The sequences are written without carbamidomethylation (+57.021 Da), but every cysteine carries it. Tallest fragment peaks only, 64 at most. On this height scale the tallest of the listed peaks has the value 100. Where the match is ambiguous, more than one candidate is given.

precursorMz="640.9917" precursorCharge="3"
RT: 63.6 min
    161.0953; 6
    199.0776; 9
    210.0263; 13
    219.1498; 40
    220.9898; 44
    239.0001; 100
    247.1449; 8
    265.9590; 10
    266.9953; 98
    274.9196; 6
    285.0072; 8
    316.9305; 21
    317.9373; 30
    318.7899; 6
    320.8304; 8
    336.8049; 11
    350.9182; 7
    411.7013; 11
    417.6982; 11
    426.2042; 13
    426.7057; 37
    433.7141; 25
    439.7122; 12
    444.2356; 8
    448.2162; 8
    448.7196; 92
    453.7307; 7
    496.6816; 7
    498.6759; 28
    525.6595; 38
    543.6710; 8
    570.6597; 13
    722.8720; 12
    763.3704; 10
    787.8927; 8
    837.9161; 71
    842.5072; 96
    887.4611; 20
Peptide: FVTETYRHPGETLQSR
Reliability: toss-up
Precursor neutral mass: 1919.953 Da
Peaks accounted for: 837.9161 [y14^2] | 219.1498 [a2] | 887.4611 [y8] | 722.8720 [y12^2] | 444.2356 [y8^2] | 247.1449 [b2]

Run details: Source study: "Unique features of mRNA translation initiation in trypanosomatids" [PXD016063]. The study's record names Leishmania tarentolae and Trypanosoma cruzi strain CL Brener. Digestion: trypsin. MS instrument: Q Exactive.